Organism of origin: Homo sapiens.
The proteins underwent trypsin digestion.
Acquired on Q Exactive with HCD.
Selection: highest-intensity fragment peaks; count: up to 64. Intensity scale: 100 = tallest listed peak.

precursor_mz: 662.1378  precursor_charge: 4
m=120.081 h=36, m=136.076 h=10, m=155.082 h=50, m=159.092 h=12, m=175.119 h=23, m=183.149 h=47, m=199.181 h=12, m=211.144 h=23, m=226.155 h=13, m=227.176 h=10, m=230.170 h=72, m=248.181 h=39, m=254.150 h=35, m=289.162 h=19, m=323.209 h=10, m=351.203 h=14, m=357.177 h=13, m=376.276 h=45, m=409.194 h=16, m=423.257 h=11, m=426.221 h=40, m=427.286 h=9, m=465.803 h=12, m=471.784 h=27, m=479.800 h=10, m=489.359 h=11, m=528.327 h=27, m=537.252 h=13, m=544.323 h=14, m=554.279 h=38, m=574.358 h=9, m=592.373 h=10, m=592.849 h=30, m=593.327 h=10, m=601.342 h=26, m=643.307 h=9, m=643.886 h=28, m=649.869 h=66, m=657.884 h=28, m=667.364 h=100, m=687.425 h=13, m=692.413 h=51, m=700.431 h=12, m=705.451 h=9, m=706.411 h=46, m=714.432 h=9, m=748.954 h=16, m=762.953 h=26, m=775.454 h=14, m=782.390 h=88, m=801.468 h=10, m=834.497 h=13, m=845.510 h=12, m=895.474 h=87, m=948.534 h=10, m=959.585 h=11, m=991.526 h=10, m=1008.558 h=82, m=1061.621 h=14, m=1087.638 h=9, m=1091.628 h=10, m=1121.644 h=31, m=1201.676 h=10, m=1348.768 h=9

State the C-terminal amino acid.
R = arginine.

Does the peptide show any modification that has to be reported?
Yes, the peptide carries a TMT 6/10/11-plex tag on K8.

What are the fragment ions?
120.08 is immonium F | 155.08 is internal PG | 175.12 is y1 | 183.15 is a2 | 199.18 is internal LL-CO | 211.14 is b2 | 227.18 is internal LL | 230.17 is whole tag | 254.15 is internal PGV | 289.16 is y2 | 351.20 is internal PPGV | 357.18 is internal LEN | 409.19 is y3-NH3 | 426.22 is y3 | 528.33 is b8²⁺ | 537.25 is y4-NH3 | 554.28 is y4 | 657.88 is parent-NH3⁴⁺ | 667.36 is y5 | 687.43 is internal SK[TMT6plex]LE | 705.45 is internal FSK[TMT6plex]L | 706.41 is b11²⁺ | 714.43 is internal K[TMT6plex]LEN | 762.95 is b12²⁺ | 782.39 is y6 | 845.51 is internal PGVFSK[TMT6plex] | 895.47 is y7 | 991.53 is y8-NH3 | 1008.56 is y8 | 1091.63 is y16²⁺ | 1121.64 is y9 | 1348.77 is y11

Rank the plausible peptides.
IPPGVFSK[TMT6plex]LENLLLLDLQHNR
Est. probability: 99%

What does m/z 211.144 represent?
Peak at m/z 211.144, assigned b2: the first 2 residues (IP), charge 1+.